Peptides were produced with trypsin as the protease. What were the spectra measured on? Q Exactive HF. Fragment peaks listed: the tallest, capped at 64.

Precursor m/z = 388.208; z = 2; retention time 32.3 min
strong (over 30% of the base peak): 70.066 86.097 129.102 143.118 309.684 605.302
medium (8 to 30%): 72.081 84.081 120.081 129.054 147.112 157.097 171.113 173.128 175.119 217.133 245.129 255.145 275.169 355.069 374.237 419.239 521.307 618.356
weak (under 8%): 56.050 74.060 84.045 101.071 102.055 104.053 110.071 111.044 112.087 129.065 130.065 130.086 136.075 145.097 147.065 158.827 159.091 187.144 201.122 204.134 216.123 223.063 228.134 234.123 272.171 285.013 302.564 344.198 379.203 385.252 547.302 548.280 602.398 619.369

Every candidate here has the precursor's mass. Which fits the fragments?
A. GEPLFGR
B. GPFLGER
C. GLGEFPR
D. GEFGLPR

Choose C, GLGEFPR.

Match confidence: fairly confident
Marked peaks: 70.066 [imm P], 84.045 [imm E-H2O], 86.097 [imm L/I], 102.055 [imm E], 112.087 [imm R-NH3], 120.081 [imm F], 143.118 [a2], 171.113 [b2], 175.119 [y1], 217.133 [FP-CO internal], 228.134 [b3], 245.129 [FP internal], 255.145 [y2-NH3], 272.171 [y2], 379.203 [precursor-H2O++], 419.239 [y3], 548.280 [y4], 605.302 [y5]